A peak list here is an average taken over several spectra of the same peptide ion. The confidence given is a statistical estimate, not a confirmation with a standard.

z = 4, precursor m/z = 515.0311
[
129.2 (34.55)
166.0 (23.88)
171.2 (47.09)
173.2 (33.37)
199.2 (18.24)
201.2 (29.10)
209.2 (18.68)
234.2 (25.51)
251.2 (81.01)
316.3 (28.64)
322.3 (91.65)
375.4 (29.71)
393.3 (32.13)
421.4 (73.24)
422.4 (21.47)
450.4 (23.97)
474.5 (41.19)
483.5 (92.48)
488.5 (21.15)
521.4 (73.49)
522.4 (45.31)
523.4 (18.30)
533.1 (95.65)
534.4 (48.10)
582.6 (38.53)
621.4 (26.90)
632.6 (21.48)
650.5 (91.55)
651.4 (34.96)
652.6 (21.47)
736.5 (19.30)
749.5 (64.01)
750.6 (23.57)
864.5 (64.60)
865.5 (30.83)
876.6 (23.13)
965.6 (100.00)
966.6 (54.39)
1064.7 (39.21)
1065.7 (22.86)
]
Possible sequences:
- IHAVLSDGTVVTDVEAFRK, 99%
Chemical formula: C91H149N25O29
Bonds covered: 14 of 18
Ion assignments: 450.4 [y3]; 521.4 [y4]; 650.5 [y5]; 749.5 [y6]; 375.4 [y6(2+)]; 864.5 [y7]; 965.6 [y8]; 483.5 [y8(2+)]; 1064.7 [y9]; 533.1 [y9(2+)]; 582.6 [y10(2+)]; 251.2 [b2]; 322.3 [b3]; 421.4 [b4]; 534.4 [b5]; 621.4 [b6]; 736.5 [b7]; 129.2 [y1-H2O]; 234.2 [b2-NH3]; 876.6 [b9-H2O]; 488.5 [b10-H2O(2+)]; 422.4 [b4 iso1]; 651.4 [y5 iso1]; 750.6 [y6 iso1]; 865.5 [y7 iso1]; 966.6 [y8 iso1]; 1065.7 [y9 iso1]

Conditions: Species of origin: Zea mays. Fragmentation was carried out by HCD. MS2 resolution: low (0.5 m/z tolerance).